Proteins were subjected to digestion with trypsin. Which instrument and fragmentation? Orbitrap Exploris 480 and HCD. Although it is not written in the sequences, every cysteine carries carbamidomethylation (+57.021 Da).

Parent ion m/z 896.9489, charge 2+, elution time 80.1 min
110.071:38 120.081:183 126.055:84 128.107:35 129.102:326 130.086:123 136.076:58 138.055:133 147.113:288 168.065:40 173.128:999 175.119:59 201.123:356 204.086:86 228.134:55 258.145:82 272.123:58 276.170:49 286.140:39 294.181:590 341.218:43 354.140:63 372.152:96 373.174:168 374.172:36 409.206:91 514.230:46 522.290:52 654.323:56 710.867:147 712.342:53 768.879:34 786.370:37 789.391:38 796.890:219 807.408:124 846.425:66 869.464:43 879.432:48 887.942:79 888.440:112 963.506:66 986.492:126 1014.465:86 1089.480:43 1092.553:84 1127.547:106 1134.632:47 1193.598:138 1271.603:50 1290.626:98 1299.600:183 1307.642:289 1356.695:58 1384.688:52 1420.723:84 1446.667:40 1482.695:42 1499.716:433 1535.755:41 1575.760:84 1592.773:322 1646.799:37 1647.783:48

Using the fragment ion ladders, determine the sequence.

Precursor m/z = 896.9489, charge = 2+, neutral mass = 1791.883 Da.

y series, C-terminal residue first, counted from water plus a proton (19.018):
y1 147.113: +128.095 = K
y2 294.181: +147.068 = F
y3 409.206: +115.025 = D
y4 522.290: +113.084 = L/I
y(n) 807.408: +285.118 = residues left unassigned
y(n) 963.506: +156.098 = R
y(n) 1092.553: +129.047 = E
y(n) 1193.598: +101.045 = T
y(n) 1307.642: +114.044 = N
y(n) 1420.723: +113.081 = L/I
y(n) 1535.755: +115.032 = D
y(n) 1592.773: +57.018 = G
From the last y ion to the intact peptide (MH+): 200.12 = possibly L/I + S, or T + V (order not shown)

The b-ion series, read from the N-terminus, with a start of 1.007 (one proton):
b2 201.123: +200.116 = possibly L/I + S, or T + V (order not shown)
b3 258.145: +57.022 = G
b4 373.174: +115.029 = D
b(n) 986.492: +613.318 = residues left unassigned
b(n) 1271.603: +285.111 = residues left unassigned
b(n) 1384.688: +113.085 = L/I
b(n) 1499.716: +115.028 = D
Going from the last b ion to the whole peptide (MH+ minus water): 275.16 = possibly F + K (order not shown)

So far the sequence reads [200.116 Da]GDLNTER[285.111 Da]LDFK, with masses in place of the unread parts. Any L could be I.

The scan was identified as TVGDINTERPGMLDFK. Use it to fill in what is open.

- TV: calculated 200.116, observed 200.116
- PGM: calculated 285.115, observed 285.111
Calculated mass 1791.883 Da; observed 1791.883 Da.

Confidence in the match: 99%
Peak annotations: 120.081 imm. F, 129.102 y1-H2O, 130.086 y1-NH3, 147.113 y1, 173.128 a2, 201.123 b2, 228.134 internal IN, 258.145 b3, 272.123 internal VGD, 276.170 y2-H2O, 286.140 internal GDI, 294.181 y2, 373.174 b4, 409.206 y3, 514.230 internal PGMLD, 522.290 y4, 654.323 y11++, 710.867 y12++, 789.391 y7-H2O, 796.890 y14++, 807.408 y7, 846.425 y15++, 887.942 prec-H2O++, 888.440 prec-NH3++, 963.506 y8, 986.492 b9, 1092.553 y9, 1193.598 y10, 1271.603 b12, 1307.642 y11, 1356.695 a13, 1384.688 b13, 1420.723 y12, 1482.695 b14-NH3, 1499.716 b14, 1535.755 y13, 1575.760 y14-NH3, 1592.773 y14